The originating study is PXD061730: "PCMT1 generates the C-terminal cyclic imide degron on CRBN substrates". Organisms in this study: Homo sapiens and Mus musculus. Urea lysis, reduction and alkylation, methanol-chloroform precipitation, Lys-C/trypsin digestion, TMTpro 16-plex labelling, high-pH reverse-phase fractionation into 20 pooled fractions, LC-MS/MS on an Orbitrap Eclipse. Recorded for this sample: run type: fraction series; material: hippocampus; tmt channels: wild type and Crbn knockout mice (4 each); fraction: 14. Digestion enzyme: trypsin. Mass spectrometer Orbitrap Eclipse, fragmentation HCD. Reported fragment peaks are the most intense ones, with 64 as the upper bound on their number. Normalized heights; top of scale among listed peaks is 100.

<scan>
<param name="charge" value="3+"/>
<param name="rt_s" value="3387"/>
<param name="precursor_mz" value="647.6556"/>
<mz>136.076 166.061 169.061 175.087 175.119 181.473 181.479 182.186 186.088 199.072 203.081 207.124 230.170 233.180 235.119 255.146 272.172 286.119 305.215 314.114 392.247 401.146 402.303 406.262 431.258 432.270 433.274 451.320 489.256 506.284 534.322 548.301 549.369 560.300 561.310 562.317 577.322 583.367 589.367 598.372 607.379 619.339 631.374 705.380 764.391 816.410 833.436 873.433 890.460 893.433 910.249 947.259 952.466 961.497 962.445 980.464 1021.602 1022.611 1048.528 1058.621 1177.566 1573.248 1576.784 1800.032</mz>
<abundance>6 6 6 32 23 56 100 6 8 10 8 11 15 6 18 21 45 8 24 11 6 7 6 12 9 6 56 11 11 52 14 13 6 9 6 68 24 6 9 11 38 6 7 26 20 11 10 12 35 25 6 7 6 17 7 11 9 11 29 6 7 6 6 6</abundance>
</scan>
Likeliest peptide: (tmtpro)-QEW(ox)ESAGQQAPHPR
Confidence: good
Modified residues: a TMTpro tag on the N-terminus and oxidation on W3 | Formula: C77[13C]7H126N24[15N]2O27 | Calculated monoisotopic mass: 1939.9461 Da | Mass error: -0.6 ppm | Intensity explained: 55% | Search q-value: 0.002 | Protein's organism: Mus musculus | Precursor neutral mass: 1939.945 Da | Residues whose order the peaks leave open: P11-H12
Peak identities:
m/z 175.119: y1
m/z 186.088: int GQ
m/z 207.124: int PH-CO
m/z 235.119: int PH
m/z 255.146: y2-NH3
m/z 272.172: y2
m/z 305.215: cleaved tag
m/z 433.274: b1
m/z 489.256: y4-NH3
m/z 506.284: y4
m/z 534.322: a2
m/z 560.300: y5-NH3
m/z 562.317: b2
m/z 577.322: y5
m/z 705.380: y6
m/z 764.391: b3
m/z 816.410: y7-NH3
m/z 833.436: y7
m/z 873.433: y8-NH3
m/z 890.460: y8
m/z 893.433: b4
m/z 952.466: a5
m/z 961.497: y9
m/z 980.464: b5
m/z 1048.528: y10
m/z 1177.566: y11